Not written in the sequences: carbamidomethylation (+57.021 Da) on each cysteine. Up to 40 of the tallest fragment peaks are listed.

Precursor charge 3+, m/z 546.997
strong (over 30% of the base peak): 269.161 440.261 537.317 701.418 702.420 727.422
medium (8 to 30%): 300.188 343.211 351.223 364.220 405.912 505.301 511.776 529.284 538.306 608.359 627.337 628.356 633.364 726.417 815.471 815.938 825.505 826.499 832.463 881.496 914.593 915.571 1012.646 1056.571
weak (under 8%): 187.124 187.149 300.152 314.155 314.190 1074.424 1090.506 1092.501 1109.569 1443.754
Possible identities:
1. VAQTQVVVIPVGLTSK	0.90
Molecular formula: C74H131N19O22
Calculated monoisotopic mass: 1637.9716 Da
Observed mass: 1637.969 Da
Residues the ladder does not order: V1-V6, V8-I9, P10-V11, G12-K16
Peak labels: 701.418 = y7, 726.417 = b7, 627.337 = b6, 1012.646 = y10, 505.301 = y5

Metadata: Sample conditions: organism: Schwanniomyces etchellsii; strain: CECT 11406; material: yeast cells. Cleaved with trypsin. Instrument used: TripleTOF 6600+.